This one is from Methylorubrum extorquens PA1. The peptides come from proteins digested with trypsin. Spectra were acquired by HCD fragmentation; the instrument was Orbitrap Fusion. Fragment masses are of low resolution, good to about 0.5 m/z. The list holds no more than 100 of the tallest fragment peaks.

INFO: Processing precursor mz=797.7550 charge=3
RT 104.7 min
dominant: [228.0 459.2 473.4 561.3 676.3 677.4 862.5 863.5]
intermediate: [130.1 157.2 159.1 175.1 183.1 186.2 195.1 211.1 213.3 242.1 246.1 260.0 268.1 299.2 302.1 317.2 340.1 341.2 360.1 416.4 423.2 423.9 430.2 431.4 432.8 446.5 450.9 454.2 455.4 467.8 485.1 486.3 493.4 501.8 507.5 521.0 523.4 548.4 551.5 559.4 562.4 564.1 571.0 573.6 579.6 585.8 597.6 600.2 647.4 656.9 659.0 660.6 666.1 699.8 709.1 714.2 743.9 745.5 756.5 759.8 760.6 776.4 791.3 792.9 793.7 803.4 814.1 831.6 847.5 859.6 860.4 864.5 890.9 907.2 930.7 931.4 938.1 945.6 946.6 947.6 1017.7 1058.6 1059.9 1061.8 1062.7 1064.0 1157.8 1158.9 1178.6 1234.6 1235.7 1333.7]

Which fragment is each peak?
y1: 175.1
y2: 246.1
y3: 317.2
y4: 430.2
y5: 561.3
y6: 676.3
y7: 862.5
y9: 1062.7
y11: 1234.6
y12: 1333.7
b2: 228.0
b8 2+: 423.9
b9: 945.6
b9 2+: 473.4
b10: 1058.6
b11: 1157.8
b14 2+: 709.1
b2-NH3: 211.1
b15-H2O 2+: 756.5
Imm-W: 159.1
y5 isotope: 562.4
y6 isotope: 677.4
y7 isotope: 863.5
b11 isotope: 1158.9
y11 isotope: 1235.7

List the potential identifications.
LNAPIEHAVIVGDSIWDMLAAR
How sure: 0.99

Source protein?
HAD family hydrolase (BK022_19245, A0A1S1NXI6), residues 158 to 179; the same sequence is also encoded elsewhere (other genes: 2).

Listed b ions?
b2, b8, b9, b10, b11 and b14.

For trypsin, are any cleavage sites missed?
No missed cleavages.